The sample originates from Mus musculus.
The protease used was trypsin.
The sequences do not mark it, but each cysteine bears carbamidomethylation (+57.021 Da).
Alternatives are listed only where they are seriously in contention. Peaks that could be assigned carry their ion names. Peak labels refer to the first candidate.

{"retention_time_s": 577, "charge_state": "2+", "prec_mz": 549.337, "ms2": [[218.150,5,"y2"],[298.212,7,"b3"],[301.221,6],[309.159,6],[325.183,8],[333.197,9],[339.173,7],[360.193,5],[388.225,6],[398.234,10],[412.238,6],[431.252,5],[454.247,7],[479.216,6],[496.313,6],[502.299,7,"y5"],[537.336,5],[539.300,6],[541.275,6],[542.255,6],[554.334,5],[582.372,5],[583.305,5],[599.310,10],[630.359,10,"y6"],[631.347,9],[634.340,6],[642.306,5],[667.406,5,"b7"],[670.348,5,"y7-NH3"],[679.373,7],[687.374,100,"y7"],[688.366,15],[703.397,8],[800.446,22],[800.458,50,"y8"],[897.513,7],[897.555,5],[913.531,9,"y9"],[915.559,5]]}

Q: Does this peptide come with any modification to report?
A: Modifications to report: none.

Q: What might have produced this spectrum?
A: ALILGQAVNAK (99%)

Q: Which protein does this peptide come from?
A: Tudor domain-containing protein 6 (Tdrd6, P61407), residues 397 to 407.

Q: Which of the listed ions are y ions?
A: y2, y5, y6, y7, y8 and y9.

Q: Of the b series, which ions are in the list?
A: b3 and b7.

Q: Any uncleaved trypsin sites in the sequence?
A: It has none.